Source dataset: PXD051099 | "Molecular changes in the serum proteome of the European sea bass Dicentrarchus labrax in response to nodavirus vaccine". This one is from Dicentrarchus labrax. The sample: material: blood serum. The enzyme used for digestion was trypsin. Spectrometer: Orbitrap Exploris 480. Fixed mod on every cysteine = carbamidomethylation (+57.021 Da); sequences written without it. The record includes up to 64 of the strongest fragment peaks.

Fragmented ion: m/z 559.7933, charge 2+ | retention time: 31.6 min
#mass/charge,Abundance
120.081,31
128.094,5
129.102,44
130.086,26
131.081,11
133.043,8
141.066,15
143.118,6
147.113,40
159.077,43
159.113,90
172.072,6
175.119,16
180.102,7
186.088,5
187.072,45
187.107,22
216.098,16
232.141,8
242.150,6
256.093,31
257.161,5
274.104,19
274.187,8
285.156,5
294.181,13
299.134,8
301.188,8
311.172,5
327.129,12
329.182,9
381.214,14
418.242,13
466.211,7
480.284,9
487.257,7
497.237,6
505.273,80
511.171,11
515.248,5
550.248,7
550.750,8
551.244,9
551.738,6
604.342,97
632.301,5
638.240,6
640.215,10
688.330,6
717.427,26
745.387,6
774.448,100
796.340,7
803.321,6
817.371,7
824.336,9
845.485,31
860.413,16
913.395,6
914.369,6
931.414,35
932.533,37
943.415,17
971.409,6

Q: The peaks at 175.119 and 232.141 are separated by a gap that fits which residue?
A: A residue mass of 57.021, that of glycine (G), matches the observed gap of 57.022.

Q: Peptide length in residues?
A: Number of residues: 12.

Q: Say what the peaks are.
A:
| m/z | ion |
|---|---|
| 175.119 | y1 +R |
| 232.141 | y2 +G |
| 418.242 | y4 +SV |
| 505.273 | y5 +S |
| 604.342 | y6 +V |
| 717.427 | y7 +L |
| 774.448 | y8 +G |
| 845.485 | y9 +A |
| 187.072 | b2 +GQ(deam) |
| 274.104 | b3 +S |
| 515.248 | b6 +AGL |
| 256.093 | b3-H2O |
| 327.129 | b4-H2O |
| 497.237 | b6-H2O |
| 159.077 | a2 |
| 159.113 | internal VS-CO |
| 187.107 | internal VS |
| 216.098 | internal SAG |
| 242.150 | internal AGL |
| 329.182 | internal SAGL |

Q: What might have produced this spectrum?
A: GQ(deam)SAGLVSSVGR
Est. probability: 0.98

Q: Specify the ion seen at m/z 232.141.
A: The peak at m/z 232.141 comes from y2, that is, the last 2 residues (GR), charge 1+.

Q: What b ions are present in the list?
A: b2, b3 and b6.

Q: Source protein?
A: Inter-alpha-trypsin inhibitor heavy chain 3b, tandem duplicate 1 (LOC127372346, A0A8P4KPX1), residues 106 to 117.